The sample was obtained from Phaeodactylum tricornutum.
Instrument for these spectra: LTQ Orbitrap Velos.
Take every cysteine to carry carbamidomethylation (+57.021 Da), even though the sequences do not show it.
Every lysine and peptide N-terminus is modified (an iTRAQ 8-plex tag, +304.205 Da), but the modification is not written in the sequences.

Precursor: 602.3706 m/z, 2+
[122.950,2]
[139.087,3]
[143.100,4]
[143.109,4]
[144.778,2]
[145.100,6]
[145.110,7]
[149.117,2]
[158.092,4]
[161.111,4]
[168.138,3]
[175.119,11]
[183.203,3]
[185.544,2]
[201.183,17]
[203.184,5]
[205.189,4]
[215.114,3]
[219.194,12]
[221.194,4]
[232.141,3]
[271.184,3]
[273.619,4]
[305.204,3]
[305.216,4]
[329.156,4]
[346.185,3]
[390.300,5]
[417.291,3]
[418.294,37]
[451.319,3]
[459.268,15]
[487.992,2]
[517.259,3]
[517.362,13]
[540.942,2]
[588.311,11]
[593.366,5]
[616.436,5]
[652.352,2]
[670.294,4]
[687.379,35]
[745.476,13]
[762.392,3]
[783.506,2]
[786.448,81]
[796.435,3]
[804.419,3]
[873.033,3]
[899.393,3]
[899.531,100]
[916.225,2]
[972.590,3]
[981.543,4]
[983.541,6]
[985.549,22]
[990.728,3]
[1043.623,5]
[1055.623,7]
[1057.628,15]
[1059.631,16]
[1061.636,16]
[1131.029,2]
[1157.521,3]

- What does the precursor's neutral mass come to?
  Neutral mass = 2 × (m/z − 1.00728) = 1202.727 Da.

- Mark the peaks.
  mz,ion
175.119,y1
232.141,y2
346.185,y3
459.268,y4
588.311,y5
687.379,y6
786.448,y7
418.294,b1
517.362,b2
616.436,b3
745.476,b4
158.092,y1-NH3
215.114,y2-NH3
329.156,y3-NH3
390.300,a1
593.366,parent-H2O 2+
305.216,tag ion

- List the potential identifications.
  1. IVVELNGR, probability 0.99